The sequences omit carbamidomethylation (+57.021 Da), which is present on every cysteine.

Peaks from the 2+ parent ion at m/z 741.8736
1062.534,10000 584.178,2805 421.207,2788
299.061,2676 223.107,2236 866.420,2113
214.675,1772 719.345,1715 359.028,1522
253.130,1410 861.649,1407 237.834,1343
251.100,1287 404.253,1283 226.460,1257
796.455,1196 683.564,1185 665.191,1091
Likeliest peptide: SYK[Acetyl]PVFWSPSSR
Assignment confidence: 0.85
Other candidates: another sequence or form (0.15)
Calculated monoisotopic mass: 1481.7303 Da
Matched intensity: 52%
Backbone bonds with an ion: 4 of 11
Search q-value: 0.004
Protein: Isoleucine--tRNA ligase, mitochondrial (IARS2, Q9NSE4)
Protein positions: 239-250
Taxon: Homo sapiens
Residues the ladder does not order: S1-Y2, P4-V5, W7-R12
Labelled peaks:
- y6, 719.345
- y7 +F, 866.420
- y9 +PV, 1062.534
- b2 +SY, 251.100
- b3 +K[Acetyl], 421.207
- a2, 223.107

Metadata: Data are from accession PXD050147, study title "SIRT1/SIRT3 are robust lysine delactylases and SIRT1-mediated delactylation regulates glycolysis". Source species: Homo sapiens. Cleaved with trypsin. Spectra from Q Exactive HF, fragmentation method HCD.